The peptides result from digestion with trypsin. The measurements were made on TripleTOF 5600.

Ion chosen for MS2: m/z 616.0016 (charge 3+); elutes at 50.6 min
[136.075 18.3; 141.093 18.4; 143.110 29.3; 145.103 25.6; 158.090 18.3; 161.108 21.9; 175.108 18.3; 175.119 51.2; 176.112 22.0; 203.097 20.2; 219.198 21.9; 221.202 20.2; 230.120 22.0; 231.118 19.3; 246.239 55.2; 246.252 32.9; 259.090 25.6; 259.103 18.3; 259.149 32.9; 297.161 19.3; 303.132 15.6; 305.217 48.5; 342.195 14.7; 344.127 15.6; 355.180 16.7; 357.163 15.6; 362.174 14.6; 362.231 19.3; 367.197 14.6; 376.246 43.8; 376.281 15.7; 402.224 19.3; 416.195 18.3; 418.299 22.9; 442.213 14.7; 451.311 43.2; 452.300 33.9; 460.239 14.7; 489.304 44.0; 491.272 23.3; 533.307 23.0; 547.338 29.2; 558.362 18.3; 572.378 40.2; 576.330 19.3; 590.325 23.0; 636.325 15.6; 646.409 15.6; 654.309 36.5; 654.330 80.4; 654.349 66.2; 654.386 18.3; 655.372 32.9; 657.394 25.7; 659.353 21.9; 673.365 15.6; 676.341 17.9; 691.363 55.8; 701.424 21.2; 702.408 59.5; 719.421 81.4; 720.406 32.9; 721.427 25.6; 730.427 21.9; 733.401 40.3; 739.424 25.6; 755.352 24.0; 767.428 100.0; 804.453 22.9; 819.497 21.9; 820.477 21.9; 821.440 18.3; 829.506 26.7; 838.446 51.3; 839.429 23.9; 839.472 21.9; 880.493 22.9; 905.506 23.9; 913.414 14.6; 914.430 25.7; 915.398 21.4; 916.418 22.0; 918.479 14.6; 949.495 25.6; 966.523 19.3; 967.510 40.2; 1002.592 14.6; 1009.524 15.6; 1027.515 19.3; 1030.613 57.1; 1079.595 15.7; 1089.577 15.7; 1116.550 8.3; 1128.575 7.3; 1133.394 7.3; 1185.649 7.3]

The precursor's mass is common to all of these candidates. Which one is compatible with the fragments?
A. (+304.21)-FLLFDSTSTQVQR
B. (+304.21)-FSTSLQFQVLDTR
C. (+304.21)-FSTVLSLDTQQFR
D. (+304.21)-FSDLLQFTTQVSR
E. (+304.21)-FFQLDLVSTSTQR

(+304.21)-FSDLLQFTTQVSR, labeled D.

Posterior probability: 99%
Fragment matches:
158.090  y1-NH3
175.119  y1
590.325  y5
636.325  b3-H2O
654.349  b3
673.365  y6-H2O
691.363  y6
767.428  b4
838.446  y7
880.493  b5
1079.595  y9